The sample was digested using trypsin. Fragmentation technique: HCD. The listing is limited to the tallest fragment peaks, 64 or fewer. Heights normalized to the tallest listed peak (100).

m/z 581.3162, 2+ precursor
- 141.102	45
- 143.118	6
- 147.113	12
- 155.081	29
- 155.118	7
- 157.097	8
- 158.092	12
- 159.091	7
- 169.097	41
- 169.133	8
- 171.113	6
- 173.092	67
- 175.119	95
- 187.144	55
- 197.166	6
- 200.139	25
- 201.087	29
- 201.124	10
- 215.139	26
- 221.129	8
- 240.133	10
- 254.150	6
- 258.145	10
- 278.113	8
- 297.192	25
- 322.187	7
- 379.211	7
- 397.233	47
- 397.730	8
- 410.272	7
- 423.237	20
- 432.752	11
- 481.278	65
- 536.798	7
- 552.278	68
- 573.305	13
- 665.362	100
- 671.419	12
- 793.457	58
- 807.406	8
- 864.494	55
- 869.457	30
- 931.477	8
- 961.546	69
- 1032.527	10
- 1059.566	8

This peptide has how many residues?
The peptide is 10 residues long.

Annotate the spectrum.
175.119 → y1 +R
322.187 → y2 +F
423.237 → y3 +T
552.278 → y4 +E
665.362 → y5 +I
793.457 → y6 +K
397.233 → y6²⁺
864.494 → y7 +A
432.752 → y7²⁺
961.546 → y8 +P
481.278 → y8²⁺
201.087 → b2 +AE
158.092 → y1-NH3
536.798 → y9-H2O²⁺
240.133 → b5-H2O²⁺
173.092 → a2
141.102 → internal PA-CO
169.097 → internal PA
200.139 → internal AK
297.192 → internal PAK

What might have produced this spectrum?
  AEPAKIETFR - almost certain

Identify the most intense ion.
m/z 665.362 is due to y5, that is, the last 5 residues (IETFR), charge 1+.

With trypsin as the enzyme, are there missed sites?
1 left uncut: after K5.